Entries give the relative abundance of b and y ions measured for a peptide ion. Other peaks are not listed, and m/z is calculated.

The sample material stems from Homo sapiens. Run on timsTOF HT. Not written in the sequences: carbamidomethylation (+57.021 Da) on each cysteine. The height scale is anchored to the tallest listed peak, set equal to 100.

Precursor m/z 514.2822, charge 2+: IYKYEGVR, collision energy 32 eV
460.251 59 y4
568.313 62 b4
623.315 97 y5
751.410 100 y6
914.473 34 y7

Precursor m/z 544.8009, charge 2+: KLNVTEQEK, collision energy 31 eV
404.214 45 y3
556.345 60 b5
634.304 59 y5
685.388 44 b6
733.373 29 y6
813.446 100 b7
847.416 27 y7
942.489 47 b8
960.500 35 y8

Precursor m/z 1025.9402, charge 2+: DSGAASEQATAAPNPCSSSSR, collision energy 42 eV
746.295 53 b8
780.331 58 y7
817.332 23 b9
918.380 41 b10
989.417 45 b11
991.426 100 y9
1060.454 18 b12
1062.463 52 y10
1271.550 30 b14
1305.585 81 y13

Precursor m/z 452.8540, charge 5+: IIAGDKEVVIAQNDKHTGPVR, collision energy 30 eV
274.187 99 y2
298.213 79 b3
333.688 100 y6^2
371.240 53 y3
428.262 29 y4
463.271 37 b9^2
512.270 79 y9^2
529.309 29 y5
576.299 84 y10^2
611.818 63 y11^2
666.368 35 y6
668.360 62 y12^2
727.398 68 b7
794.463 46 y7
1023.533 46 y9